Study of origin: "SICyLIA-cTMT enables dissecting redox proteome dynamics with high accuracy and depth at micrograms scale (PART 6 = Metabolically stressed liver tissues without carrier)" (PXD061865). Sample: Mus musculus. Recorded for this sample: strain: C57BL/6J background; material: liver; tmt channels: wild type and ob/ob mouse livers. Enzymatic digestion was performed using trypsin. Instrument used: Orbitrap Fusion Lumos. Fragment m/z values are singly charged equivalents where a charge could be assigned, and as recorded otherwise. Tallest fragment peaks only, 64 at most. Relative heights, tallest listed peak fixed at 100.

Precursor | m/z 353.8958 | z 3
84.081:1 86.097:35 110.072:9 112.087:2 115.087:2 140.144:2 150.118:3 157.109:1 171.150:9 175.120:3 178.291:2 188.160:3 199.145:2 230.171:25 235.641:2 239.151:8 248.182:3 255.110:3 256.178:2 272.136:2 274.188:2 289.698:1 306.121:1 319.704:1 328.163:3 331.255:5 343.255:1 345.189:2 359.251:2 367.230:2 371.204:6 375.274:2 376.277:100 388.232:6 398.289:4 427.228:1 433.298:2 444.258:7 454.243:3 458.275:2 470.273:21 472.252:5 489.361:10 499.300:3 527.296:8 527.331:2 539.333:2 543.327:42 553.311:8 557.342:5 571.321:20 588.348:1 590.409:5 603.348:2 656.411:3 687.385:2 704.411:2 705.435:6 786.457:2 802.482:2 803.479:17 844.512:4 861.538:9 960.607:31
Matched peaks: 86.10 (imm(L/I)) | 112.09 (imm(R-NH3)) | 171.15 (a2) | 199.15 (b2) | 230.17 (intact tag) | 235.64 (b4++) | 256.18 (int(VR)) | 272.14 (int(RD)) | 359.25 (y1-NH3) | 371.20 (int(VRD)) | 376.28 (y1) | 470.27 (b4) | 472.25 (int(VRDT)) | 489.36 (y2) | 543.33 (a5) | 553.31 (b5-H2O) | 571.32 (b5) | 590.41 (y3) | 705.44 (y4) | 844.51 (y5-NH3) | 861.54 (y5) | 960.61 (y6)
Best match: VVRDTIK[TMT6plex]
Probability: 99%
Precursor mass error: +0.5 ppm; Backbone bonds with an ion: 6 of 6; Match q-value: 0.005; Species: Mus musculus; Observed mass: 1058.666 Da; Residues the ladder does not order: none